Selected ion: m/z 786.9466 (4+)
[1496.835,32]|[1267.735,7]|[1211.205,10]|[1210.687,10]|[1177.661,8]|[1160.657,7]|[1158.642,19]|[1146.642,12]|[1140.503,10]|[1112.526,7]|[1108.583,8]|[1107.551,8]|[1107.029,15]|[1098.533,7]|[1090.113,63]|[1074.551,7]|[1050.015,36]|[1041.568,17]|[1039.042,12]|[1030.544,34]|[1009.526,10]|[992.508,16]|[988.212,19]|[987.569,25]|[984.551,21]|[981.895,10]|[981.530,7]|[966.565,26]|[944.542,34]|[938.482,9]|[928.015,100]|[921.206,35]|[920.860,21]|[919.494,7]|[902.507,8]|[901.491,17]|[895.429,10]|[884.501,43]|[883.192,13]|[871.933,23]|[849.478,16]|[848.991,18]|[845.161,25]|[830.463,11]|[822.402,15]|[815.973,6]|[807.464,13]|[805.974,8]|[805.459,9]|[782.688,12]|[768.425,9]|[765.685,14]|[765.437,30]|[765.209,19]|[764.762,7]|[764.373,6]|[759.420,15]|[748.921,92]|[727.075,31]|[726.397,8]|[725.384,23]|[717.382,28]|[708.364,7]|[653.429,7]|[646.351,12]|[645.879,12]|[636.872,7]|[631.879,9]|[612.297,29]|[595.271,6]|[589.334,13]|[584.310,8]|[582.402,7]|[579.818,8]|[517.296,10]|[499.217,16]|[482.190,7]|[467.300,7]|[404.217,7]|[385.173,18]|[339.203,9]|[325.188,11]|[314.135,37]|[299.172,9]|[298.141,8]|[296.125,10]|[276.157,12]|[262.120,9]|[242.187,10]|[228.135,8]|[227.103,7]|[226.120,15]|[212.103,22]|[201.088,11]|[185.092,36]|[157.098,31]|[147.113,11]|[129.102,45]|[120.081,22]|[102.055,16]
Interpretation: SPEANIIKLPNISASIPQLKEAIAELQEK
Confidence: 99%
Mods: none | Theoretical neutral mass: 3143.7442 Da | Precursor mass error: +4.2 ppm | Intensity explained: 73% | Protein's organism: Cellulophaga lytica | Residues whose order the peaks leave open: S1-P2, P17-L19
Explained peaks:
y1	147.11
y2	276.16
y3	404.22
y4	517.30
y5	646.35
y6	717.38
y7	830.46
y8	901.49
y9	1030.54
y10	1158.64
y10^2	579.82
y13	1496.84
y13^2	748.92
y14^2	805.46
y15^2	848.99
y16^2	884.50
y17^2	928.02
y18^2	984.55
y19^2	1041.57
y20^2	1090.11
y20^3	727.08
y21^2	1146.64
y21^3	764.76
y22^2	1210.69
y22^3	807.46
y23^3	845.16
y25^3	920.86
y26^3	944.54
y27^3	987.57
b2	185.09
b3	314.14
b4	385.17
b5	499.22
b6	612.30
b7	725.38
b9	966.57
b11	1177.66
b11^2	589.33
b12^2	645.88
b15^2	768.43
y1-18	129.10
y17-17^2	919.49
b3-18	296.13
b5-17	482.19
b6-17	595.27
b7-17	708.36
b12-18^2	636.87
b15-18^2	759.42
b16-18^2	815.97
a2	157.10
a6	584.31
prec-17^4	782.69
int EA	201.09
int PN	212.10
int PQ	226.12
int PE	227.10
int NI	228.14
int IK	242.19
int PEA	298.14
int ANI	299.17
int LPN	325.19
int IPQ	339.20
int PQLK	467.30
Imm-E	102.06

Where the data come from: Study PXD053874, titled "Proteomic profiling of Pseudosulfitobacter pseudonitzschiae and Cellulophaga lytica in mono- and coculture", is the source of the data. Organisms in this study: Cellulophaga lytica and Pseudosulfitobacter pseudonitzschiae. Experimental condition: material: cells from agar colonies; medium: RMAR agar (1.2% agar). Protease used: trypsin. Instrument used: Orbitrap Exploris 480. Fragmentation used: HCD.